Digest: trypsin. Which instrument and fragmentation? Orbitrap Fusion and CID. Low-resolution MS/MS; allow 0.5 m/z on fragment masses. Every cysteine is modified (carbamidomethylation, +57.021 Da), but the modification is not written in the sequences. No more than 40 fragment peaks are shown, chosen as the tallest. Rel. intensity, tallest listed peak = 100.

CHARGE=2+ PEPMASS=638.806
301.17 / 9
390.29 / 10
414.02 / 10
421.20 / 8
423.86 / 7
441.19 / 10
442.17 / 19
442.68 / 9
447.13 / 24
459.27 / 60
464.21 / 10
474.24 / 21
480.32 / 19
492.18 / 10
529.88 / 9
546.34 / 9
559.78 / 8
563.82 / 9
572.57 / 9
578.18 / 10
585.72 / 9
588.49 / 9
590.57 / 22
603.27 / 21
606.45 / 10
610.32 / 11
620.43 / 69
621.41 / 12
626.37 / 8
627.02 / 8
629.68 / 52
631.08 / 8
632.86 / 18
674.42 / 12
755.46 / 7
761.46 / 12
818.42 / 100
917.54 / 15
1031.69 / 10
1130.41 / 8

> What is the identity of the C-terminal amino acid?
Lysine (K)

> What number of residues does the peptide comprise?
Residue count: 15.

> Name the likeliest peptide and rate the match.
SASNVGSAGVGGDAK, secure, 99%

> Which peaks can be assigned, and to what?
y4 (390.29), b5-H2O (441.19), b5-NH3 (442.17), b5 (459.27), y6 (546.34), y13^2+ (559.78), b7 or y7 (603.27), precursor-H2O^2+ (629.68), y8 or b8 (674.42), y9 (761.46), y10 (818.42), y11 (917.54), y12 (1031.69), b14 (1130.41)

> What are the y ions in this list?
y4, y6, y9, y10, y11, y12 and y13.

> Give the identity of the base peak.
m/z 818.42 is due to y10, that is, the last 10 residues (GSAGVGGDAK), charge 1+.

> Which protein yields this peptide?
Guanylate cyclase domain-containing protein (AB1Y20_006366, A0AB34J2G2), residues 2018 to 2032.

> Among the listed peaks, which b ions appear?
b5 and b14.